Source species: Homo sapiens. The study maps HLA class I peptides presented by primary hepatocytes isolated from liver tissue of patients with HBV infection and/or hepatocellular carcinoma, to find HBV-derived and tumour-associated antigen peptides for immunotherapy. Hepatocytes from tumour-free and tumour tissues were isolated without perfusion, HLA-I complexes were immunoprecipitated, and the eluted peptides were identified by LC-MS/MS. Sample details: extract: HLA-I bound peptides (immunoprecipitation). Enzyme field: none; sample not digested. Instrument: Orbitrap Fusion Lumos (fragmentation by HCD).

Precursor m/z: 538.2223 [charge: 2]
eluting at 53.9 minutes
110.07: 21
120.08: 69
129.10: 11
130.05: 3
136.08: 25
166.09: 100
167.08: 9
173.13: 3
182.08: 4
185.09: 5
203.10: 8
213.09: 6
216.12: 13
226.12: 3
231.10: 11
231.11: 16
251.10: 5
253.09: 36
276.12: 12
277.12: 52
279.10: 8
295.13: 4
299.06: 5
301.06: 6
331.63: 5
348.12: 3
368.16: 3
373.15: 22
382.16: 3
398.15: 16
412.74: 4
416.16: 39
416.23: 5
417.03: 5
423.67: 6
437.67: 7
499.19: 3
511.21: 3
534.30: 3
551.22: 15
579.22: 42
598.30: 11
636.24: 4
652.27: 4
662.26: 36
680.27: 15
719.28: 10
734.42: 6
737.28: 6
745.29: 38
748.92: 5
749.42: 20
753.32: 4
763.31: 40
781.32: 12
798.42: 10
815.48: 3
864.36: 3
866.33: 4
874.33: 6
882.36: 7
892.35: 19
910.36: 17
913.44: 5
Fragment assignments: 166.09 -> y1 +F, 295.13 -> y2 +E, 253.09 -> b2 +HD, 416.16 -> b3 +Y, 579.22 -> b4 +Y, 680.27 -> b5 +T, 781.32 -> b6 +T, 910.36 -> b7 +E, 277.12 -> y2-H2O, 398.15 -> b3-H2O, 662.26 -> b5-H2O, 331.63 -> b5-H2O++, 763.31 -> b6-H2O, 382.16 -> b6-H2O++, 892.35 -> b7-H2O, 551.22 -> a4, 652.27 -> a5, 753.32 -> a6, 882.36 -> a7, 185.09 -> internal-TT-H2O, 203.10 -> internal-TT, 213.09 -> internal-TE-H2O, 231.10 -> internal-TE, 251.10 -> internal-DY-CO, 279.10 -> internal-DY, 110.07 -> imm. H, 120.08 -> imm. F, 136.08 -> imm. Y
Peptide call: HDYYTTEF - 0.99
PTMs: none | Molecular formula: C50H62N10O17 | Calculated mass: 1074.4294 Da | Error: +0.6 ppm | Protein: ATP-dependent 6-phosphofructokinase, liver type (PFKL, P17858) | Position in protein: 631-638 | Species: Homo sapiens